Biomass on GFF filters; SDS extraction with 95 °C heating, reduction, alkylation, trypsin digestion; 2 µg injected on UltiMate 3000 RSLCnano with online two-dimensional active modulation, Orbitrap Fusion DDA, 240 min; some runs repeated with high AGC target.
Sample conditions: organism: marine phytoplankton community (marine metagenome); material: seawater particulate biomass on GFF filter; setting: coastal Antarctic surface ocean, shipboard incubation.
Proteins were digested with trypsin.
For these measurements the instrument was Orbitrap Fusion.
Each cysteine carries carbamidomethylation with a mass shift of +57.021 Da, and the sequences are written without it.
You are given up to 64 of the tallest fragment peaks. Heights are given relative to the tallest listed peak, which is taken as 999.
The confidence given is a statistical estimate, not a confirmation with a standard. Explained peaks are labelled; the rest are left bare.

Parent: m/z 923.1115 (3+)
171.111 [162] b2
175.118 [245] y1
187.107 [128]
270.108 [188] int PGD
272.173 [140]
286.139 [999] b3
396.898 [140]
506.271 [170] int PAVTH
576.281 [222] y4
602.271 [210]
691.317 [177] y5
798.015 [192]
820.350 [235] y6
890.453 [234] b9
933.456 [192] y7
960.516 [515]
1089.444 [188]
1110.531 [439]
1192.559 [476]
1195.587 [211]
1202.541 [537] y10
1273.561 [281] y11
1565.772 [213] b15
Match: GIDVPAVTHVINYDAPGDIEDYTHR - 90%
Molecular formula: C122H183N33O41
Monoisotopic mass: 2766.3249 Da
Precursor error: -4.4 ppm
Matched intensity: 59%
Backbone bonds with an ion: 10 of 24
Measured neutral mass: 2766.313 Da